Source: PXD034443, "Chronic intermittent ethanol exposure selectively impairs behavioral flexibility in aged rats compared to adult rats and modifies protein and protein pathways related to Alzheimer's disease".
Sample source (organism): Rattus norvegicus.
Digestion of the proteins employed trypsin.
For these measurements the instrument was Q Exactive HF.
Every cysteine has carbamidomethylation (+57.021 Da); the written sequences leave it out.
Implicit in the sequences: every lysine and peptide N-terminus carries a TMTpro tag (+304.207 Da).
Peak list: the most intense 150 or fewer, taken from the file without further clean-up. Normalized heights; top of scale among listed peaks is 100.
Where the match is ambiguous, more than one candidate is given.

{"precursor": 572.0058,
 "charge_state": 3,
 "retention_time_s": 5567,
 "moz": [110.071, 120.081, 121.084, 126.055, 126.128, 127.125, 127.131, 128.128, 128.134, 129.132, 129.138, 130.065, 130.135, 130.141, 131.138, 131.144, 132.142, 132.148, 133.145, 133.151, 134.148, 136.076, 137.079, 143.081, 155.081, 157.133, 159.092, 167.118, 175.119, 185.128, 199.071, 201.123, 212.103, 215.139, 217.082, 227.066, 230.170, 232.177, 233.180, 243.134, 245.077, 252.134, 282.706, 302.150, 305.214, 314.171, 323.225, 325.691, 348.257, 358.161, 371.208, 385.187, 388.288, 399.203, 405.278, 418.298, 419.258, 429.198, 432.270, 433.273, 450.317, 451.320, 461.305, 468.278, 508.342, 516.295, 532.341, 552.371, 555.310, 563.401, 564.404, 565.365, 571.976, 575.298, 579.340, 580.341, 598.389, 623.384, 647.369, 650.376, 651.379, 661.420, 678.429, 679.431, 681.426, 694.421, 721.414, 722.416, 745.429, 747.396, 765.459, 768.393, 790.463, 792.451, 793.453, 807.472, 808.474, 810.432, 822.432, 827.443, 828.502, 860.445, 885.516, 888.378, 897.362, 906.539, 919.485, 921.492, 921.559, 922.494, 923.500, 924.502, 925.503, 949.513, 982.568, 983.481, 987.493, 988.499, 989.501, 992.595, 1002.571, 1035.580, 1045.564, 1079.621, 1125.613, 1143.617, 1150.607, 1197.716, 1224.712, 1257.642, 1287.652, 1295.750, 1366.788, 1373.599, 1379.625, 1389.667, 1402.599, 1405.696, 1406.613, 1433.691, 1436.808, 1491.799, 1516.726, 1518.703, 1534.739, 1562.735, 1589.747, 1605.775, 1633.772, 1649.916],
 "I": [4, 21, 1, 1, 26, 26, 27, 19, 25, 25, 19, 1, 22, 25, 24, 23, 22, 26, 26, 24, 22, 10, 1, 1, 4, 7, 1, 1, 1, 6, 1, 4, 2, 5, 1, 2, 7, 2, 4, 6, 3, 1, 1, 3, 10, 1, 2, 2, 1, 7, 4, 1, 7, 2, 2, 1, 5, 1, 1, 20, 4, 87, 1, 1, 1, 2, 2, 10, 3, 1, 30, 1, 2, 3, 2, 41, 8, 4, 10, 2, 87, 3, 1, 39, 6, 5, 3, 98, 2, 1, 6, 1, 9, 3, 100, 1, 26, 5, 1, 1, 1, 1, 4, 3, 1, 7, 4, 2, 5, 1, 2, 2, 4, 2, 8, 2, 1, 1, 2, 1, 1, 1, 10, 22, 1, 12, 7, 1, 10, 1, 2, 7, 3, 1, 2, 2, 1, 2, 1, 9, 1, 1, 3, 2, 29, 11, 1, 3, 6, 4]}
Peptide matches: {"QFAAALEDLK": "99%"}
Calculated monoisotopic mass: 1712.9958 Da; Precursor mass error: -0.1 ppm; Bonds covered: 9 of 9; Protein: Protein TANC2 (Tanc2, F1LTE0); Position in protein: 1340-1349; Species: Rattus norvegicus
Peak assignments: 120.08 is Imm-F, 121.08 is Imm-F M+1, 126.13 is tag reporter, 127.13 is tag reporter, 127.13 is tag reporter, 128.13 is tag reporter, 128.13 is tag reporter, 129.13 is tag reporter, 129.14 is tag reporter, 130.14 is tag reporter, 130.14 is tag reporter, 131.14 is tag reporter, 131.14 is tag reporter, 132.14 is tag reporter, 132.15 is tag reporter, 133.15 is tag reporter, 133.15 is tag reporter, 134.15 is tag reporter, 143.08 is int AA, 157.13 is int AL-CO, 185.13 is int AL, 215.14 is int LE-CO, 217.08 is int ED-CO, 227.07 is int ED-H2O, 243.13 is int LE, 245.08 is int ED, 282.71 is y2++, 305.21 is tag ion, 314.17 is int ALE, 358.16 is int LED, 405.28 is a1, 429.20 is int ALED, 433.27 is b1, 451.32 is y1, 564.40 is y2, 580.34 is b2, 623.38 is a3, 651.38 is b3, 661.42 is y3-H2O, 679.43 is y3, 694.42 is a4, 722.42 is b4, 765.46 is a5, 790.46 is y4-H2O, 793.45 is b5, 808.47 is y4, 906.54 is b6, 921.56 is y5, 992.60 is y6, 1035.58 is b7, 1150.61 is b8